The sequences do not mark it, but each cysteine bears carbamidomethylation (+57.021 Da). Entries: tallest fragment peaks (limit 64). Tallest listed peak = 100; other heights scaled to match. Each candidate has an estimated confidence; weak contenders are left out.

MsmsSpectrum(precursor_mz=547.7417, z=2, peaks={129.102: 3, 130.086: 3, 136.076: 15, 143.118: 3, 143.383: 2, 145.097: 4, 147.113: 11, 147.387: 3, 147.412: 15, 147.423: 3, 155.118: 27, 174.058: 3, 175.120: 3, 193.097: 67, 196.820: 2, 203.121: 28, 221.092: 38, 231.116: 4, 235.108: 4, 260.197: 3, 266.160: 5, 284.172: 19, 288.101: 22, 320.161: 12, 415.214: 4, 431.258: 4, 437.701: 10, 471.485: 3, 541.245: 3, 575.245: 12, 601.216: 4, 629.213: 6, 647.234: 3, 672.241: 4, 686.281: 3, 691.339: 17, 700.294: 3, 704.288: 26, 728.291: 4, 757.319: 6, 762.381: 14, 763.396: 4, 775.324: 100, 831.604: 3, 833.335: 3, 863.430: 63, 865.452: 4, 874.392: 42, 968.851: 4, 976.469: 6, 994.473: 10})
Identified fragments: 129.102 [y1-H2O] | 130.086 [y1-NH3] | 136.076 [immonium Y] | 147.113 [y1] | 193.097 [a2] | 221.092 [b2] | 266.160 [y2-H2O] | 284.172 [y2] | 320.161 [b3] | 415.214 [y3] | 437.701 [y7++] | 575.245 [y4] | 686.281 [y5-H2O] | 704.288 [y5] | 757.319 [y6-H2O] | 775.324 [y6] | 874.392 [y7]
First choice: GYVAECMHK - 99%
PTMs: only the fixed ones | Molecular formula: C46H71N13O14S2 | Share of listed intensity explained: 57% | Cleavages seen: 7 of 8 | Source protein: Aspartate aminotransferase (LOC113493187, A0A7E5VEX4) | Protein's organism: Trichoplusia ni | Observed mass: 1093.469 Da | Cleavage: one end was not made by the enzyme | Residues the ladder does not order: G1-Y2

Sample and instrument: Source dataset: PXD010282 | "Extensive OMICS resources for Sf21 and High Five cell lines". Organisms in this study: Spodoptera frugiperda and Trichoplusia ni. The sample: strain: High Five; material: cells; extract: tryptic peptides, high pH reversed-phase prefractionated; method: MaxQuant Andromeda peak list, HCD FTMS. Digestion enzyme: trypsin. Fragments with a clear isotope pattern were recalculated as singly charged ions.